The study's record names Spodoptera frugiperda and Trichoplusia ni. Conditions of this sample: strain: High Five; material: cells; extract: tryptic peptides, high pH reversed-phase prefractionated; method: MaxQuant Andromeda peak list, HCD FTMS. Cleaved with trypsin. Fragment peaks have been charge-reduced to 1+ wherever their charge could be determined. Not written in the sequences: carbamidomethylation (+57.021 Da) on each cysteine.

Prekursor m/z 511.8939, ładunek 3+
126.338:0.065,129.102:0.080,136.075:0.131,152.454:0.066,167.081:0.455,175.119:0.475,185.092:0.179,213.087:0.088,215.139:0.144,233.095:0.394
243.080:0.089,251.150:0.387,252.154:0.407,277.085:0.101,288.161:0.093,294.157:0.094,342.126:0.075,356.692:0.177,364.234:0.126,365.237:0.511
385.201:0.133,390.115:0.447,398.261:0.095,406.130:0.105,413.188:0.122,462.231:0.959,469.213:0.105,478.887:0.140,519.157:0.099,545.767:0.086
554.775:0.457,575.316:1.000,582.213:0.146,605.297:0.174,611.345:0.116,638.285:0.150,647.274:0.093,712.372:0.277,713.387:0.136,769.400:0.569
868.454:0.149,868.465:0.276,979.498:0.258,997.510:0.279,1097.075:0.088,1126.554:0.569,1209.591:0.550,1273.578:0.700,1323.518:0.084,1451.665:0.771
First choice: EMM(ox)EEVGHLSAER [more likely than not]; or EM(ox)MEEVGHLSAER [less likely]
Positional isomers that this scan does not fully resolve.
Protein: Uncharacterized protein LOC113494126 isoform X1 (LOC113494126, A0A7E5VIJ3)
Position in protein: 7461-7473
Taxon: Trichoplusia ni
Labelled peaks (first sequence):
175.119	y(1)
233.095	a(2)
243.080	b(2)-H2O
251.150	int HL
277.085	int M(ox)E
288.161	y(5)^2
294.157	int VGH
356.692	y(6)^2
385.201	y(7)^2
390.115	b(3)-H2O
406.130	int M(ox)EE
462.231	y(4)
519.157	b(4)-H2O
554.775	y(10)-H2O^2
575.316	y(5)
712.372	y(6)
769.400	y(7)
868.465	y(8)
979.498	y(9)-H2O
997.510	y(9)
1126.554	y(10)
1209.591	y(11)-CH4SO
1273.578	y(11)